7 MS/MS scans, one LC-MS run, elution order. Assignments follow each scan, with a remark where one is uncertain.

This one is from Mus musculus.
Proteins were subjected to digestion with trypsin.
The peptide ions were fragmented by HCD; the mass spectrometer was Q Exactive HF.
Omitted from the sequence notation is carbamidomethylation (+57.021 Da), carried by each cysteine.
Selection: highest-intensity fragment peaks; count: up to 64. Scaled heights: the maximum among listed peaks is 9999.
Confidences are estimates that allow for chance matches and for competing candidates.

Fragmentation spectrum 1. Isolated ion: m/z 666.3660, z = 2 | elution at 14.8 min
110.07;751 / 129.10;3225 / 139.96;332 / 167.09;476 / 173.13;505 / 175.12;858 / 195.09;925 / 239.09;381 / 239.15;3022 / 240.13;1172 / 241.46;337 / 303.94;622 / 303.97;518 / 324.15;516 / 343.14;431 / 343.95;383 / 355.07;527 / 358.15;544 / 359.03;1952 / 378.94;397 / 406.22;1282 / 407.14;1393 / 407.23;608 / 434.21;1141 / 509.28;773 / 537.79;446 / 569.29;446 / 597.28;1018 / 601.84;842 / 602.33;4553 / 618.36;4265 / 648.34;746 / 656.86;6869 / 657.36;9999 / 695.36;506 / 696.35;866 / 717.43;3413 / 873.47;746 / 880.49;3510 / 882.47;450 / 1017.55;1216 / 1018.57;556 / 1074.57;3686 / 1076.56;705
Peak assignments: y1 +R 175.12 | y6 618.36 | y7 +V 717.43 | y8 +Y 880.49 | y9 +H 1017.55 | y9++ 509.28 | y10 +G 1074.57 | y10++ 537.79 | y11++ +K 601.84 | b2-H2O 239.15 | b2-NH3 240.13 | b4-NH3 434.21 | b5-NH3 597.28 | b6-H2O 695.36 | b6-NH3 696.35 | p-H2O++ 656.86 | p-NH3++ 657.36 | internal-GH-CO 167.09 | internal-GH 195.09 | internal-GHY 358.15 | Imm-H 110.07
Top candidate: QKGHYVGTLTAR selected as M+1
Confidence in the match: 0.99
Not ruled out: nothing close
Bond coverage: 7 of 11

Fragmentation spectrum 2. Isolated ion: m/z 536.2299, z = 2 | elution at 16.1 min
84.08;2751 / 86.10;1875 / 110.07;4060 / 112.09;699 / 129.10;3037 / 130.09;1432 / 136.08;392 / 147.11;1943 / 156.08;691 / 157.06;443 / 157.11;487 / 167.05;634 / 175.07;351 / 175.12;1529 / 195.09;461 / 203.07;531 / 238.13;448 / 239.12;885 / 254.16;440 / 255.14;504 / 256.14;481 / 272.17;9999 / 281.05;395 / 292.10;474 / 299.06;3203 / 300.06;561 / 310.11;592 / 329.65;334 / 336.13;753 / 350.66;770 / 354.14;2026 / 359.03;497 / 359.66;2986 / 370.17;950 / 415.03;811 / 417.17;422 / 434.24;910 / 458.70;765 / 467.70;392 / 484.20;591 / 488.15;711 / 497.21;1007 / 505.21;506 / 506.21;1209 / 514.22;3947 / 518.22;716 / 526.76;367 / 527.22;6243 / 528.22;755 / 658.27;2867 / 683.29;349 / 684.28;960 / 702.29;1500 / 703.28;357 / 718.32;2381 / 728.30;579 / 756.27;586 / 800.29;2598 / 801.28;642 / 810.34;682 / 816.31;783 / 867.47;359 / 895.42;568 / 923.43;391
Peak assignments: y1 +R 175.12 | y2 +P 272.17 | y6 718.32 | y6++ 359.66 | y7++ +D 417.17 | y8++ +T 467.70 | b2 +HT 239.12 | b3 +D 354.14 | b7 800.29 | y1-H2O 157.11 | y2-H2O 254.16 | y2-NH3 255.14 | y6-H2O++ 350.66 | y7-NH3 816.31 | y8-H2O++ 458.70 | b3-H2O 336.13 | p-H2O++ 527.22 | Imm-H 110.07 | Imm-R-NH3 112.09
Top candidate: HTDPVPDPR plus a calcium ion in place of two protons (+37.947 Da), site not determined
Confidence in the match: 0.90
Not ruled out: nothing close

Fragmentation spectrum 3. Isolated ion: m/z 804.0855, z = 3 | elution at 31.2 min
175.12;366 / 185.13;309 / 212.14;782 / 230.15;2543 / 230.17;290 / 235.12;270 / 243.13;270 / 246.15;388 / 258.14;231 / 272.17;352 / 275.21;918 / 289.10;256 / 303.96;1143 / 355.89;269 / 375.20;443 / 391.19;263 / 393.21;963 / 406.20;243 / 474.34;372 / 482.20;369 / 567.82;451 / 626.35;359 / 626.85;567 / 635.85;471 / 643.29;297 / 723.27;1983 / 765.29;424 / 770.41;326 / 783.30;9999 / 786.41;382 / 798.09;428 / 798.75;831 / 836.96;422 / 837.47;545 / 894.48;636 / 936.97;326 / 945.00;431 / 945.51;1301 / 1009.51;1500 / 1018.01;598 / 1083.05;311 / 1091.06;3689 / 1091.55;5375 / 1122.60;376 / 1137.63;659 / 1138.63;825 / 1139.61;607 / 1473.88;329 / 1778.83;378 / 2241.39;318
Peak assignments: none made
Top candidate: unknown

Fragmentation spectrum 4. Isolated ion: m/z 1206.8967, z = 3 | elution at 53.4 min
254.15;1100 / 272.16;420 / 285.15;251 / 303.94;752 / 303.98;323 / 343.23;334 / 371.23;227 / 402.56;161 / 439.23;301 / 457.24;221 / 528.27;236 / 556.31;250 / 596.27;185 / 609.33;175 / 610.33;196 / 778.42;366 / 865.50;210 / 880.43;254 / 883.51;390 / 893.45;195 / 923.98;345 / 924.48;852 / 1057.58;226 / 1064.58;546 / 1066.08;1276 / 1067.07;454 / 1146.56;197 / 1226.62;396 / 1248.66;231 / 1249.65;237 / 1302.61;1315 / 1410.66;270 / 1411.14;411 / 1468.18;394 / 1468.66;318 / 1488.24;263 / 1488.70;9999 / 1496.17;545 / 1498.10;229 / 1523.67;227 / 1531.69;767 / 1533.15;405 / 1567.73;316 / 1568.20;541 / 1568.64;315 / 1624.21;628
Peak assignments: y8 778.42 | y12 1226.62 | y24++ 1302.61 | y26++ +SE 1410.66 | y27++ +N[+0.9840] 1468.18 | y30++ +AAG 1567.73 | b3 +VTA 272.16 | b4 +V 371.23 | b6 +NA 556.31 | y29-NH3++ 1523.67 | b3-H2O 254.15 | b7-H2O 609.33 | b7-NH3 610.33 | b16-H2O 1468.66 | a4 343.23
Top candidate: VTAVNAAGN[+0.9840]SEPSEASNFISCREPSYTPGPPSAPR
Confidence in the match: 0.30
Not ruled out: VTAVNAAGNSEPSEASNFISCREPSYTPGPPSAPR selected as M+1, probability 0.05; another sequence or form, probability 0.65

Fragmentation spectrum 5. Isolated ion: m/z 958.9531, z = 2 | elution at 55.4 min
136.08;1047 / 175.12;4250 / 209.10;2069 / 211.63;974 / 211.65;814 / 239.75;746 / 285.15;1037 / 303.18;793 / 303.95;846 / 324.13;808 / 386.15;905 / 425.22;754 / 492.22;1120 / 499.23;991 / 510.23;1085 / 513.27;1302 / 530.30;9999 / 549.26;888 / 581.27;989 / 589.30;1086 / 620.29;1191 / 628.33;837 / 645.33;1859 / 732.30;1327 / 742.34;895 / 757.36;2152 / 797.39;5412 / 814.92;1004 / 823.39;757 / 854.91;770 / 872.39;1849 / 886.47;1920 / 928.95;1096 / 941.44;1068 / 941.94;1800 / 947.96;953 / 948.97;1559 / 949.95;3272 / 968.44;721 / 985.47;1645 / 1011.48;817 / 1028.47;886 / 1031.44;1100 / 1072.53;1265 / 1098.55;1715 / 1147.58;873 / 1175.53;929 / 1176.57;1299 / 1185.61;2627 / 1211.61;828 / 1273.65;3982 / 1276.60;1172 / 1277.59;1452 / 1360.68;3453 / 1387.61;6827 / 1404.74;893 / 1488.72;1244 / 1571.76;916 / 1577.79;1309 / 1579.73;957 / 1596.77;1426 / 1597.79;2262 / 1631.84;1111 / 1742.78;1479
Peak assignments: y1 +R 175.12 | y2 +Q 303.18 | y4 +NL 530.30 | y5 +D 645.33 | y7 +QI 886.47 | y9 +GE 1072.53 | y10 +L 1185.61 | y14++ 797.39 | y15++ +D 854.91 | b2 +HA 209.10 | b3 +D 324.13 | b5 +SV 510.23 | b6 +A 581.27 | b7 +E[+21.9819] 732.30 | b10 +LGE 1031.44 | b13 +QID 1387.61 | b16 +NLQ 1742.78 | y4-NH3 513.27 | y13-H2O 1488.72 | b5-H2O 492.22 | p-H2O++ 949.95
Top candidate: HADSVAELGEQIDNLQR plus a sodium ion in place of a proton (+21.982 Da), site not determined
Confidence in the match: 0.90
Not ruled out: nothing close

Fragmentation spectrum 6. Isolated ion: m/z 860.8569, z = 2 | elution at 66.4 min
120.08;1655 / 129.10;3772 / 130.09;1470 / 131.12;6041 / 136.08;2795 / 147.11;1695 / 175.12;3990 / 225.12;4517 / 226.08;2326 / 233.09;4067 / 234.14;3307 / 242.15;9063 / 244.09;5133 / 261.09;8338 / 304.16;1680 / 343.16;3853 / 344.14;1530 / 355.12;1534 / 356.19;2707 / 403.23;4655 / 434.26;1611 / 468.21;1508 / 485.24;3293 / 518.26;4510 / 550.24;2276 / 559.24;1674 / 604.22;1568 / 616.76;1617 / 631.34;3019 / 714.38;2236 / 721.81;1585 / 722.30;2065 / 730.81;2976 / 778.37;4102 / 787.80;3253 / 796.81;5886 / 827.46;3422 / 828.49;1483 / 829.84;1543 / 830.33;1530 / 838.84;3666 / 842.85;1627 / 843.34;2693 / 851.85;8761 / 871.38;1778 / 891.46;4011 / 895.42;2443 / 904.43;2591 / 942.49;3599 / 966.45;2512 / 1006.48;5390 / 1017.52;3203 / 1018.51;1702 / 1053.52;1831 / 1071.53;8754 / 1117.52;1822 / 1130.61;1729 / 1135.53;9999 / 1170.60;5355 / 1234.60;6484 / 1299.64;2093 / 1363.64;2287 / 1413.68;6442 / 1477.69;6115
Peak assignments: none made
Top candidate: unidentified

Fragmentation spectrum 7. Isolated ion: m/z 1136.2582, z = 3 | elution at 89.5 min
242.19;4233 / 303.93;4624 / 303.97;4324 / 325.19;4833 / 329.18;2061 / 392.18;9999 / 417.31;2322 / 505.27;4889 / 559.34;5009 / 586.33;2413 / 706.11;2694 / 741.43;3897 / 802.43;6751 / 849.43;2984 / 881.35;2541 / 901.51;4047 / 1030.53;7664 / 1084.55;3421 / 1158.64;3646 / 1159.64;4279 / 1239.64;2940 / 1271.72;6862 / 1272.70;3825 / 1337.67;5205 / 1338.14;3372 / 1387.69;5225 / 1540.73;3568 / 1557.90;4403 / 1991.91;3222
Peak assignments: y5 559.34 | y8 +GAD 802.43 | y9 +V 901.51 | y10 +E 1030.53 | y11 +K 1158.64 | y12 +I 1271.72 | y20++ 1084.55 | y25++ 1387.69 | b3 +DLY 392.18 | b4 +L 505.27 | b7 +KTD 849.43 | b10 +NYI 1239.64 | b13 +N[+0.9840]GE 1540.73 | y3-H2O 329.18 | internal-LK 242.19 | y11 isotope 1159.64
Top candidate: DLYLKTDNYIN[+0.9840]GEYFATIIKEVGADLVEAK
Confidence in the match: 0.85
Not ruled out: another sequence or form, probability 0.15
Mass error: +8.7 ppm
Bond coverage: 12 of 29